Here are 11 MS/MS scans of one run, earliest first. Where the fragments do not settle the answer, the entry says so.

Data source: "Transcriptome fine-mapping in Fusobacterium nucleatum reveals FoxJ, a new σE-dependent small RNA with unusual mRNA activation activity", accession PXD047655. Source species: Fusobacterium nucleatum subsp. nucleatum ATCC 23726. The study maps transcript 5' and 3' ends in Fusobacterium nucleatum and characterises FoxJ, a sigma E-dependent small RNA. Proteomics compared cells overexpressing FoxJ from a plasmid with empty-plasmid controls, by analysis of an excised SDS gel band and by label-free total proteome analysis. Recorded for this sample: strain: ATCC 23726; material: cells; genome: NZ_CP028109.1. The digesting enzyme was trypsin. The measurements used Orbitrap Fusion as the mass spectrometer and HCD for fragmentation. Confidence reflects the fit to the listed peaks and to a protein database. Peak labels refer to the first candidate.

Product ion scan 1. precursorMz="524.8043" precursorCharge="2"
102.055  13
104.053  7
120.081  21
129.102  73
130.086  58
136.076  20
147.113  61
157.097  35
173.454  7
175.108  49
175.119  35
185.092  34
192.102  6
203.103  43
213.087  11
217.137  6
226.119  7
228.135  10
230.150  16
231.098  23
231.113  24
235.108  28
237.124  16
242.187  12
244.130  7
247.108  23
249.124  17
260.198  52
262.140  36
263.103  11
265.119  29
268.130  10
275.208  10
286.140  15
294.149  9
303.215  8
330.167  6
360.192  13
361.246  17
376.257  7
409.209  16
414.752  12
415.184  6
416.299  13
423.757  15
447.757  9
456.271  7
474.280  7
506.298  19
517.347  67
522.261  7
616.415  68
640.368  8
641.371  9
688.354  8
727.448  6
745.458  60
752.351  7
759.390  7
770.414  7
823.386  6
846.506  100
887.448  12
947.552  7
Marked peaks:
175.12	y(1) +R
303.22	y(2) +K
416.30	y(3) +L
517.35	y(4) +T
616.42	y(5) +V
745.46	y(6) +E
846.51	y(7) +T
423.76	y(7)^2
947.55	y(8) +T
474.28	y(8)^2
203.10	b(2) +TT
727.45	y(6)-H2O
414.75	y(7)-H2O^2
185.09	b(2)-H2O
286.14	b(3)-H2O
415.18	b(4)-H2O
175.11	a(2)
330.17	internal TEV
102.06	immonium E
Peptide call: TTTEVTLKR
How sure: 99%
Lower-ranked matches: none close
Probable second peptide in the scan: VGAATEVEM(ox)K (2+, m/z 525.76): y(1) 147.11, b(2) 157.10, b(3) 228.14, y(2) 294.15, y(4) 522.26, y(6) 752.35, y(7) 823.39

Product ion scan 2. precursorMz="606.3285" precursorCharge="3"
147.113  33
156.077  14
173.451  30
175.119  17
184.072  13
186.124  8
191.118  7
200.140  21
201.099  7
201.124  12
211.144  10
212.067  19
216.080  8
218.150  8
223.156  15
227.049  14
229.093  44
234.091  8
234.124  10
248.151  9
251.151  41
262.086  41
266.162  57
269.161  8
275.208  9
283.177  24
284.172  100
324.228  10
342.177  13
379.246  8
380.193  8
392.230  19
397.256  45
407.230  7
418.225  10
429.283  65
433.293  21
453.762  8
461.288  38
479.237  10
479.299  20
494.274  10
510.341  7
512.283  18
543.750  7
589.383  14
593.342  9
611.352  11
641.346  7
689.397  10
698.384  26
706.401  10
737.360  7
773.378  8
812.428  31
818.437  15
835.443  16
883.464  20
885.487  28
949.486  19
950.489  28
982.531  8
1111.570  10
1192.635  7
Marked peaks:
147.11	y(1) +K
284.17	y(2) +H
397.26	y(3) +L
512.28	y(4) +D
611.35	y(5) +V
698.38	y(6) +S
812.43	y(7) +N
883.46	y(8) +A
982.53	y(9) +V
1111.57	y(10) +E
229.09	b(2) +NN
342.18	b(3) +I
479.24	b(4) +H
706.40	b(6) +KV
835.44	b(7) +E
418.23	b(7)^2
266.16	y(2)-H2O
379.25	y(3)-H2O
494.27	y(4)-H2O
593.34	y(5)-H2O
1192.64	y(11)-H2O
212.07	b(2)-NH3
201.10	a(2)
Peptide call: NNIHKVEVANSVDLHK
How sure: 99%
Lower-ranked matches: none close

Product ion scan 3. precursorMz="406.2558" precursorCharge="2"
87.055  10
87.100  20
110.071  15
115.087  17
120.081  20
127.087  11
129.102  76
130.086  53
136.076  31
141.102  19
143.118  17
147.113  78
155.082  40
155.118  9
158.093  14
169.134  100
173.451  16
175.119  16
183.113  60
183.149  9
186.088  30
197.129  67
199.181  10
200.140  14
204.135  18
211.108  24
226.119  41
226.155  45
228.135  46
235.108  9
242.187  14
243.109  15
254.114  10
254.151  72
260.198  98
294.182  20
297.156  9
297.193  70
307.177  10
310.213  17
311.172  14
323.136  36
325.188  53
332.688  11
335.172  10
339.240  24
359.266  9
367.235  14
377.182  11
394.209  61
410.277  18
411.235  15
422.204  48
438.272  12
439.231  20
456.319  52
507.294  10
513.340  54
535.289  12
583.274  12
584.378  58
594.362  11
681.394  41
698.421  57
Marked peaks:
147.11	y(1) +K
260.20	y(2) +I
359.27	y(3) +V
456.32	y(4) +P
513.34	y(5) +G
584.38	y(6) +A
698.42	y(7) +N
228.14	b(2) +IN
129.10	y(1)-H2O
130.09	y(1)-NH3
242.19	y(2)-H2O
681.39	y(7)-NH3
211.11	b(2)-NH3
535.29	b(6)-NH3
200.14	a(2)
226.12	internal AGP
243.11	internal NAG
254.15	internal GPV
310.21	internal PVI
325.19	internal AGPV
367.24	internal GPVI
87.06	immonium N
Peptide call: INAGPVIK
How sure: 99%
Lower-ranked matches: none close

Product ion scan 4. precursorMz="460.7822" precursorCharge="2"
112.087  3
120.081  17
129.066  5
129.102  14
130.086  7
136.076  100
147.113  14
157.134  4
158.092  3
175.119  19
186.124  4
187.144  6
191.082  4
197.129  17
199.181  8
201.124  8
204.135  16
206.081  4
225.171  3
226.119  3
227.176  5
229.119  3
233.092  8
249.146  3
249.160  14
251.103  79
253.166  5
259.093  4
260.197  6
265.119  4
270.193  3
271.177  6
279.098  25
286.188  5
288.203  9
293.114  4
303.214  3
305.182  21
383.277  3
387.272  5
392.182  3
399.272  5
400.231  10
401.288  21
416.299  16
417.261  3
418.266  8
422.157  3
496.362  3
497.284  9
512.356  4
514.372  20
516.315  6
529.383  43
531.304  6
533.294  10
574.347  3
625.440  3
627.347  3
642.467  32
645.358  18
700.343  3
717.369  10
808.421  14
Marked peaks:
147.11	y(1) +K
303.21	y(2) +R
416.30	y(3) +L
529.38	y(4) +I
642.47	y(5) +I
279.10	b(2) +DY
392.18	b(3) +I
129.10	y(1)-H2O
130.09	y(1)-NH3
286.19	y(2)-NH3
399.27	y(3)-NH3
512.36	y(4)-NH3
625.44	y(5)-NH3
251.10	a(2)
199.18	internal II-CO
227.18	internal II
270.19	internal LR
383.28	internal ILR
496.36	internal IILR
112.09	immonium R-NH3
136.08	immonium Y
Peptide call: DYIILRK
How sure: 99%
Lower-ranked matches: none close

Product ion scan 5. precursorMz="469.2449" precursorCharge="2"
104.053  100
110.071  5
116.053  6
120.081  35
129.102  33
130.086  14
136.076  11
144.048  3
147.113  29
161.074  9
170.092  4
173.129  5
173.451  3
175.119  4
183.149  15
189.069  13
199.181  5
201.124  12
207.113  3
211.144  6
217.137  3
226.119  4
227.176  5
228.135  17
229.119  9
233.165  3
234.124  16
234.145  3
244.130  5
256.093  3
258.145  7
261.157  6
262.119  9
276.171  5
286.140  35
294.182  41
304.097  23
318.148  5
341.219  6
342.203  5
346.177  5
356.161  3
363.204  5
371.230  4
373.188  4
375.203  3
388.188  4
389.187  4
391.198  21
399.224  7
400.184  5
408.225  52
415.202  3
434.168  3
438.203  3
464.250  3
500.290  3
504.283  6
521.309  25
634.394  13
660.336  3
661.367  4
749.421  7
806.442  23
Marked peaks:
147.11	y(1) +K
294.18	y(2) +F
408.23	y(3) +N
521.31	y(4) +I
261.16	y(4)^2
634.39	y(5) +I
749.42	y(6) +D
806.44	y(7) +G
189.07	b(2) +MG
304.10	b(3) +D
129.10	y(1)-H2O
130.09	y(1)-NH3
276.17	y(2)-H2O
391.20	y(3)-NH3
504.28	y(4)-NH3
161.07	a(2)
199.18	internal II-CO
201.12	internal DI-CO
227.18	internal II
228.14	internal IN
229.12	internal DI
234.12	internal NF-CO
262.12	internal NF
286.14	internal GDI
341.22	internal IIN
342.20	internal DII
375.20	internal INF
399.22	internal GDII
104.05	immonium M
120.08	immonium F
Peptide call: MGDIINFK
How sure: 99%
Lower-ranked matches: none close

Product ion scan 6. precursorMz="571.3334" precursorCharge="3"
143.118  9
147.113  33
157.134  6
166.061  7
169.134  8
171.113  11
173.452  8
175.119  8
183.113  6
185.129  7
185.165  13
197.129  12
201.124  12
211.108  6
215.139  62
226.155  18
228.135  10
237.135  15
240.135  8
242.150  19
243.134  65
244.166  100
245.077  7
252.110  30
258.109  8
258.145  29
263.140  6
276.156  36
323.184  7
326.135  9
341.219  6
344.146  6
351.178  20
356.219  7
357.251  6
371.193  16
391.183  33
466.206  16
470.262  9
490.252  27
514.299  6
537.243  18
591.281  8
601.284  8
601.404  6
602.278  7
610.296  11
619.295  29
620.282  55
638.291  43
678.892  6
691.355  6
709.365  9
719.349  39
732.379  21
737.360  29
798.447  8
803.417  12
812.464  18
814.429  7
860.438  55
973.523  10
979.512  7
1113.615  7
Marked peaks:
147.11	y(1) +K
244.17	y(2) +P
357.25	y(3) +I
678.89	y(12)^2
243.13	b(2) +IE
356.22	b(3) +I
226.16	y(2)-H2O
215.14	a(2)
341.22	internal IVQ
470.26	internal EIVQ
Peptide call: IEIVQESKIDSIIPK
How sure: 90%
Lower-ranked matches: none close
Probable second peptide in the scan: GGHVDATVLGALEVDEK (3+, m/z 570.63): b(3) 252.11, y(2) 276.16, b(4) 351.18, y(3) 391.18, b(5) 466.21, y(4) 490.25, b(6) 537.24, y(5) 619.30, b(7) 638.29, y(6) 732.38, b(8) 737.36, y(7) 803.42, y(8) 860.44, y(9) 973.52

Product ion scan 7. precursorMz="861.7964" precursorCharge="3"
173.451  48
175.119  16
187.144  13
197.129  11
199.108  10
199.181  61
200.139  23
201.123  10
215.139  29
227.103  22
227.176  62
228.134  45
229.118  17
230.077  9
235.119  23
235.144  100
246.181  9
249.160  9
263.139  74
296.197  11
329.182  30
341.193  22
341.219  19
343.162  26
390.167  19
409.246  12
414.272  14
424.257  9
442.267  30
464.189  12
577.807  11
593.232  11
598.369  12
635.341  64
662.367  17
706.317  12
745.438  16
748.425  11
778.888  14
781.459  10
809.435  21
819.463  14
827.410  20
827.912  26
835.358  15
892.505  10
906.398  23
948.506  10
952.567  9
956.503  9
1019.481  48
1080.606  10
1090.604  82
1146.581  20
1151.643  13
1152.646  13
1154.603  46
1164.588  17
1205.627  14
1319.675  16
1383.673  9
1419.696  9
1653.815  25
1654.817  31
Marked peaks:
246.18	y(2) +VK
409.25	y(3) +Y
635.34	y(5) +PE
748.43	y(6) +L
819.46	y(7) +A
948.51	y(8) +E
1419.70	y(12)
778.89	y(13)^2 +H
1653.82	y(14) +P
827.41	y(14)^2
263.14	b(2) +VY
809.44	b(14)-H2O^2
235.14	a(2)
329.18	internal TLN
341.22	internal LNI
390.17	internal PEY
442.27	internal ITLN
464.19	internal PHND
593.23	internal PHNDE
706.32	internal PHNDEL
827.91	y(14)^2 iso1
1654.82	y(14) iso1
Peptide call: VYITLNIIPHNDELEALPEYVK
How sure: 90%
Lower-ranked matches: none close

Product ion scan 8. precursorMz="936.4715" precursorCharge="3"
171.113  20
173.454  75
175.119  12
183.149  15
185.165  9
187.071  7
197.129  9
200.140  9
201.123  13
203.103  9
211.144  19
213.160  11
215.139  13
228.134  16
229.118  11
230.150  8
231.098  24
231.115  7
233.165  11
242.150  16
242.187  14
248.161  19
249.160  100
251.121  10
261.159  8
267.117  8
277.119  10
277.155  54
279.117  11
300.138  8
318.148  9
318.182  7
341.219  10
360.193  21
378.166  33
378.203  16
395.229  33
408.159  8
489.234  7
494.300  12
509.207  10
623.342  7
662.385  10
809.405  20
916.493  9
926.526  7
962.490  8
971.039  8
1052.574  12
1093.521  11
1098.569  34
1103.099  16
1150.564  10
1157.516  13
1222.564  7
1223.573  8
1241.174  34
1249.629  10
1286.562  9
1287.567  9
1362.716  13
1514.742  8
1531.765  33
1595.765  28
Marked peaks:
248.16	y(2) +TK
395.23	y(3) +F
494.30	y(4) +V
623.34	y(5) +E
809.41	y(7) +GE
1157.52	y(10) +SNM(ox)
1286.56	y(11) +E
1595.77	y(14) +PLV
962.49	y(17)^2 +SLK
277.16	b(2) +YL
378.20	b(3) +T
230.15	y(2)-H2O
1093.52	y(10)-CH4SO
1222.56	y(11)-CH4SO
1531.77	y(14)-CH4SO
360.19	b(3)-H2O
489.23	b(4)-H2O
249.16	a(2)
300.14	internal MVS-H2O
318.15	internal MVS
378.17	internal TEF
408.16	internal EFM
509.21	internal TEFM
1223.57	y(11)-CH4SO iso1
1287.57	y(11) iso1
Peptide call: YLTEFMVSLKPLVESNM(ox)GEEVFTK
How sure: 90%
Lower-ranked matches: none close

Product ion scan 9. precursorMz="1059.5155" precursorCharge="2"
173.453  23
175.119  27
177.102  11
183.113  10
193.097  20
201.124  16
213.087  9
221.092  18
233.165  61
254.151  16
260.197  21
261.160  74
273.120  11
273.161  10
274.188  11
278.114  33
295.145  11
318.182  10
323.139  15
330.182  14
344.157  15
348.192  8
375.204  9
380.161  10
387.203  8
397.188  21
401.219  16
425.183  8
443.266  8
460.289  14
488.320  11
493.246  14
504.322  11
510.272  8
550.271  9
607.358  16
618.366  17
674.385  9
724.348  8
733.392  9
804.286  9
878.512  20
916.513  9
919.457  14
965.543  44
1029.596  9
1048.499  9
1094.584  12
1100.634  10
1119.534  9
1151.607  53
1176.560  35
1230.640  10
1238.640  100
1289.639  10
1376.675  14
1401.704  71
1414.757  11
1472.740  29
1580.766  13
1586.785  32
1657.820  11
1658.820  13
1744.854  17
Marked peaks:
260.20	y(2) +LK
504.32	y(4) +MI
618.37	y(5) +N
733.39	y(6) +D
919.46	y(8) +GE
1048.50	y(9) +E
1119.53	y(10) +A
1176.56	y(11) +G
1289.64	y(12) +I
1376.68	y(13) +S
1580.77	y(15) +GF
221.09	b(2) +GY
278.11	b(3) +G
425.18	b(4) +F
724.35	b(7)-H2O
193.10	a(2)
397.19	a(4)
318.18	internal GFL
330.18	internal FSI-H2O
348.19	internal FSI
375.20	internal GFLG
Peptide call: GYGFLGFSIGAEGEDNMILK
How sure: 99%
Lower-ranked matches: none close
Probable second peptide in the scan: LFISANAYSGESGTIFSVVR (2+, m/z 1059.55): y(1) 175.12, b(2) 261.16, y(2) 274.19, y(4) 460.29, y(5) 607.36, y(8) 878.51, y(9) 965.54, y(10) 1094.58, y(11) 1151.61, y(12) 1238.64, y(13) 1401.70, y(14) 1472.74, y(15) 1586.79, y(16) 1657.82, b(16) 1658.82, y(17) 1744.85

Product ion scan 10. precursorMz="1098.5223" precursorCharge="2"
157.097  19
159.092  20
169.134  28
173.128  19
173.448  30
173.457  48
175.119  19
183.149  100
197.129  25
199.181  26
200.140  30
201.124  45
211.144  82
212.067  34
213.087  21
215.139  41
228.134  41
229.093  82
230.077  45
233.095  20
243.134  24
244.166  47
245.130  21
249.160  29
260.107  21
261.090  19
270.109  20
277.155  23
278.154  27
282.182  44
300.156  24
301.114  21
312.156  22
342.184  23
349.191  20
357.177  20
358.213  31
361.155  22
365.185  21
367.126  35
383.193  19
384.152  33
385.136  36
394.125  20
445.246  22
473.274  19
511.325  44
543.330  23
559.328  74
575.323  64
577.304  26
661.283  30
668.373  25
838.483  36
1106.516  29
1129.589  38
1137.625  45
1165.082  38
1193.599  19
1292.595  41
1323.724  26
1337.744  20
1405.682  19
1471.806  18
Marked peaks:
278.15	y(2) +MK
349.19	y(3) +A
559.33	y(5) +PI
229.09	b(2) +NN
445.25	y(4)-NH3
212.07	b(2)-NH3
Peptide call: NNMEMTM(ox)DVSLILEPIAMK
How sure: 40%
Lower-ranked matches: NNMEM(ox)TMDVSLILEPIAMK, probability 15%

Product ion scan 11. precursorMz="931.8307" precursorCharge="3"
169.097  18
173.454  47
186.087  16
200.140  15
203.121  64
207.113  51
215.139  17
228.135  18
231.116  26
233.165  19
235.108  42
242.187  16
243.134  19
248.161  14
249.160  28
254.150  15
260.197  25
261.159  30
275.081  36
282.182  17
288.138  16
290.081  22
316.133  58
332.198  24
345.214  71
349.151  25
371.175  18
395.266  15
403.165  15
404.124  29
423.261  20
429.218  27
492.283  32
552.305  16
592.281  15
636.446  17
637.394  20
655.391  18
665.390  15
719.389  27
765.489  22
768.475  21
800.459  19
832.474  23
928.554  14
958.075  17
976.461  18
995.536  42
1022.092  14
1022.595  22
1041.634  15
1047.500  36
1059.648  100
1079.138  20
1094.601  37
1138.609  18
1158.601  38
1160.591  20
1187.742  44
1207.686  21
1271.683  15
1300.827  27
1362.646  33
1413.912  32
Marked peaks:
260.20	y(2) +IK
423.26	y(3) +Y
552.31	y(4) +E
665.39	y(5) +L
1059.65	y(9)
1187.74	y(10) +K
1300.83	y(11) +I
1413.91	y(12) +L
1022.09	y(18)^2
235.11	b(2) +YA
349.15	b(3) +N
242.19	y(2)-H2O
1041.63	y(9)-H2O
1271.68	y(22)-NH3^2
207.11	a(2)
282.18	internal PAL
395.27	internal PALL
403.17	internal C(cam)EI
404.12	internal NC(cam)E
637.39	internal PALLLE
1022.60	y(18)^2 iso1
Peptide call: YANC(cam)EIESEGQVLIKPALLLEYIK
How sure: 90%
Lower-ranked matches: none close